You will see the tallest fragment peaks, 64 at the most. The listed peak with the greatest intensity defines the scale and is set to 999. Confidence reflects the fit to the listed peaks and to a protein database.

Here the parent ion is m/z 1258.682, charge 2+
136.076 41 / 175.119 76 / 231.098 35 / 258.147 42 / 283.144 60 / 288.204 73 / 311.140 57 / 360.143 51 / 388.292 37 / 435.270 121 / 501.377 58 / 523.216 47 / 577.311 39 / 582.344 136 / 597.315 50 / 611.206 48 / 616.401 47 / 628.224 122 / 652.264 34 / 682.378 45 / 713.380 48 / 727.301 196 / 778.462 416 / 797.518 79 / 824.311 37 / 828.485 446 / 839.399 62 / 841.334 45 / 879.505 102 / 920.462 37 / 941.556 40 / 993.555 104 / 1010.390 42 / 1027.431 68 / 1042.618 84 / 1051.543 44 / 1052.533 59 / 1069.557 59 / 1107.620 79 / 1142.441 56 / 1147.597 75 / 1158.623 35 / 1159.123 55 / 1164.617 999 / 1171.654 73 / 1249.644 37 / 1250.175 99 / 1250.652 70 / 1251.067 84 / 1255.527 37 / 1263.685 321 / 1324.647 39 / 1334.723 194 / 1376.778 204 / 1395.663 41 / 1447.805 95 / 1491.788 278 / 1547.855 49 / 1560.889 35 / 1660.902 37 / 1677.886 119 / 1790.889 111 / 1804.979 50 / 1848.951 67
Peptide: TVGVENLDQLIYETIPDDIKLK
How sure: very high, 99%
Modified residues: none
Formula: C113H186N26O38
Intensity explained: 40%
From protein: Glycine dehydrogenase (decarboxylating) (gcvP, F0RED0)
Protein positions: 24-45
Precursor neutral mass: 2515.349 Da
Order taken from the database: T1-V2, V4-L7, D8-Q9, P16-D17, K20-K22
Labelled peaks: 388.292: y3, 501.377: y4, 616.401: y5, 828.485: y7, 941.556: y8, 1042.618: y9, 1171.654: y10, 1334.723: y11, 1447.805: y12, 1560.889: y13, 1158.623: y20++, 258.147: b3, 713.380: b7, 1069.557: b10, 1051.543: b10-H2O, 1052.533: b10-NH3, 1164.617: b11-H2O, 1250.175: parent-NH3++, 682.378: int. PDDIKL, 136.076: imm(Y), 1159.123: y20++ isotope
Further peaks fit a co-eluting peptide: FYTEEGNWDLVGNNTPVFFLR/2 at m/z 1259.60, with 175.119: y1, 288.204: y2, 311.140: b2, 435.270: y3, 582.344: y4, 778.462: y6, 841.334: b7, 879.505: y7, 993.555: y8, 1142.441: b9, 1255.527: b10, 1263.685: y11, 1376.778: y12, 1491.788: y13, 1677.886: y14, 1848.951: y16

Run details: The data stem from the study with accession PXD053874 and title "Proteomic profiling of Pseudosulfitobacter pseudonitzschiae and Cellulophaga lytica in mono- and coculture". Species listed for the study: Cellulophaga lytica and Pseudosulfitobacter pseudonitzschiae. Recorded for this sample: material: cells from agar colonies; medium: RMAR agar (1.2% agar). The proteins were cleaved with trypsin. Run on Orbitrap Exploris 480, fragmented with HCD.